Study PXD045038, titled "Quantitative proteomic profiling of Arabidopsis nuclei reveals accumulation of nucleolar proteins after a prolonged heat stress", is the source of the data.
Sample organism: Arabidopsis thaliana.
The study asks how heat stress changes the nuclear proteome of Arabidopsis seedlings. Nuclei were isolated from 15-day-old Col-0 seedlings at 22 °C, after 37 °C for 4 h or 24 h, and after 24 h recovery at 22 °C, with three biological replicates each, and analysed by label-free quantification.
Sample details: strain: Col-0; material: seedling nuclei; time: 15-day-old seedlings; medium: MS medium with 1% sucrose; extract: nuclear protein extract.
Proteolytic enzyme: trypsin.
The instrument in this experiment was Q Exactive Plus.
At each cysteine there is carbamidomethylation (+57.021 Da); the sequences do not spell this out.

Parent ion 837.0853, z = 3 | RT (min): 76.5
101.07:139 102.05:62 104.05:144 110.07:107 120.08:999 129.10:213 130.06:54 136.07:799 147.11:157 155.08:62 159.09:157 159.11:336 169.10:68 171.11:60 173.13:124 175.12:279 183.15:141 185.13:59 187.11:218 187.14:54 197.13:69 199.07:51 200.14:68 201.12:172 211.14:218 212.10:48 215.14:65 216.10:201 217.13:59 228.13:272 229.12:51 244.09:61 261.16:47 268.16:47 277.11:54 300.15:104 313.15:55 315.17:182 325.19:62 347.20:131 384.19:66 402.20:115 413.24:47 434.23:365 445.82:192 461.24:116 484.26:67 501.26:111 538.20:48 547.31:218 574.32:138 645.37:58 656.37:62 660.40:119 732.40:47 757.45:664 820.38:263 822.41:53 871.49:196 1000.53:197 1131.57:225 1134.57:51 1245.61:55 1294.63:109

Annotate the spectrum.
{"175.12": "y1 +R", "347.20": "y3 +AT", "434.23": "y4 +S", "547.31": "y5 +L", "660.40": "y6 +L", "757.45": "y7 +P", "871.49": "y8 +N", "1000.53": "y9 +E", "1131.57": "y10 +M", "187.11": "b2 +SV", "402.20": "b4 +SQ", "501.26": "b5 +V", "169.10": "b2-H2O", "384.19": "b4-H2O", "159.11": "a2", "173.13": "int. LS-CO", "183.15": "int. PL-CO", "200.14": "int. QV-CO", "201.12": "int. LS", "211.14": "int. PL", "212.10": "int. NP", "216.10": "int. SQ", "228.13": "int. QV", "244.09": "int. DQ", "315.17": "int. VSQ", "325.19": "int. NPL", "538.20": "int. M(+15.99)DQF", "101.07": "immonium Q", "102.05": "immonium E", "104.05": "immonium M", "120.08": "immonium F"}

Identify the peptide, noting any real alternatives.
1. SVSQVLNLM(+15.99)DQFMENPLLSATR	probable
2. SVSQVLNLMDQFM(+15.99)ENPLLSATR	outside chance
Too few site-determining ions to place the modification firmly.

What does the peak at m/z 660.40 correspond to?
The ion y6 accounts for m/z 660.40: the last 6 residues (LLSATR), charge 1+.

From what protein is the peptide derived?
23.6 kDa heat shock protein, mitochondrial (HSP23.6, Q96331), residues 77 to 98.

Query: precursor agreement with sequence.
Theoretical m/z = 837.0857, thus error = -0.5 ppm.